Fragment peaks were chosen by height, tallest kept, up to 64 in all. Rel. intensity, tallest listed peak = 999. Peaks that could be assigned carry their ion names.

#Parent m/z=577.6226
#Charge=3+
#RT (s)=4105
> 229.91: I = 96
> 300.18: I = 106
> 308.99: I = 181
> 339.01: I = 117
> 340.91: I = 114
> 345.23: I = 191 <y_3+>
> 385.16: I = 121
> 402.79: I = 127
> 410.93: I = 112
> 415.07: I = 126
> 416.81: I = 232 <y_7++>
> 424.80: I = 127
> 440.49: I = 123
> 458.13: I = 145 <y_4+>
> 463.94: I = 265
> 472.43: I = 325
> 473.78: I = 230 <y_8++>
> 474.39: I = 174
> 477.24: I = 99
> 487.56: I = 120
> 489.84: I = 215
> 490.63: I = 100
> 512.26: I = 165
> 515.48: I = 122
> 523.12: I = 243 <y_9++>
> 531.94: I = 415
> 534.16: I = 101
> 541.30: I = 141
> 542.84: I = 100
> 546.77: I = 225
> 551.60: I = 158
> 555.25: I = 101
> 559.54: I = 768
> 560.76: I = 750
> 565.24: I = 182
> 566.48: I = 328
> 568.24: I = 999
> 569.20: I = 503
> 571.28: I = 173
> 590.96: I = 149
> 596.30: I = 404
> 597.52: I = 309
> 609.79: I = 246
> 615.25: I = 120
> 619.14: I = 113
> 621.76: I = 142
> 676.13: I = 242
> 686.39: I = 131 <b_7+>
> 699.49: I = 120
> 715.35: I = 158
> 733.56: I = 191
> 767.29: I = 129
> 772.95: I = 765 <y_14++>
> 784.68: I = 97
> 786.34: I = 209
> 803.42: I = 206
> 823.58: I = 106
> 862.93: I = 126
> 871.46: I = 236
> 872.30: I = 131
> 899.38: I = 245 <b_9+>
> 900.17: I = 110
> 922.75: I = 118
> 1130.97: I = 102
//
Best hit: DASTDPVVNPNYITPK, 99%
Formula: C76H119N19O27 | Theoretical neutral mass: 1729.8523 Da | Precursor error: -3.6 ppm | Bonds covered: 6 of 15 | Neutral mass: 1729.846 Da | Order taken from the database: D1-A2, S3-V7, P10-Y12, T14-K16

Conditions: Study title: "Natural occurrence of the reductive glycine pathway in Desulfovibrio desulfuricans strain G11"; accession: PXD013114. The origin of the sample is Desulfovibrio falkowii. enzyme=trypsin. Instrument = LTQ Orbitrap; fragmentation = CID. Low-resolution MS/MS; allow 0.5 m/z on fragment masses.